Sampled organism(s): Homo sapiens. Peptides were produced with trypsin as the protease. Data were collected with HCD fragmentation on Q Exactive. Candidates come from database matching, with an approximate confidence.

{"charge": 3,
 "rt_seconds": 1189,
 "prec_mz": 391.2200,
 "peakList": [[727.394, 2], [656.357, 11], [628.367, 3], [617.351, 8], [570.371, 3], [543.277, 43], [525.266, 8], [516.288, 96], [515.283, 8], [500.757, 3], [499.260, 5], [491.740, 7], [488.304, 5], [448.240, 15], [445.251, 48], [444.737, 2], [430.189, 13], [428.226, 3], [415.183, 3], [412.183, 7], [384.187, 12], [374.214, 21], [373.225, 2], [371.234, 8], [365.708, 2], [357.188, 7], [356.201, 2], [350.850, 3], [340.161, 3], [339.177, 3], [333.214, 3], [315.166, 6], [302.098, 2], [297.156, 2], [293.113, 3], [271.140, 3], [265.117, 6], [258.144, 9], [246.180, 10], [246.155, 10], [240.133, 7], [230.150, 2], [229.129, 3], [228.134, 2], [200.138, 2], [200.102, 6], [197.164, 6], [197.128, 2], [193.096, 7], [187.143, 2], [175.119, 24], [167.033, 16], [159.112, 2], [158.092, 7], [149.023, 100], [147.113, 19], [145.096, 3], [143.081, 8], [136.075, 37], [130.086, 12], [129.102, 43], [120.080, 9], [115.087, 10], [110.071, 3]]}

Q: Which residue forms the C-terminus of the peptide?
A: R, that is, arginine.

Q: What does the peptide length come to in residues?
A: 11 residues.

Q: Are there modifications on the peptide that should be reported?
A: Nope.

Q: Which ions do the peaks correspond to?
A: int AA-CO at 115.087, int AA at 143.081, y1-NH3 at 158.092, y1 at 175.119, int AQ at 200.102, y2-NH3 at 229.129, a2 at 230.150, b2-H2O at 240.133, y2 at 246.155, b2 at 258.144, int AAQ at 271.140, b3-H2O at 297.156, int EGD at 302.098, b3 at 315.166, y3-H2O at 356.201, y3-NH3 at 357.188, y3 at 374.214, b4-H2O at 412.183, int EGDL at 415.183, y4-NH3 at 428.226, b4 at 430.189, y4 at 445.251, b10++ at 499.260, a5 at 515.283, y5 at 516.288, b5-H2O at 525.266, b5 at 543.277, a6 at 628.367, b6 at 656.357, b7 at 727.394

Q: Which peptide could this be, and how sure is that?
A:
- KEGDLIAAQAR | 99%

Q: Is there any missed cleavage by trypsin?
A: Yes, 1; the enzyme did not cut after K1.

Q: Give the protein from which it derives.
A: Prelamin-A/C (LMNA, P02545), residues 123 to 133.

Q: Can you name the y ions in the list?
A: y1, y2, y3, y4 and y5.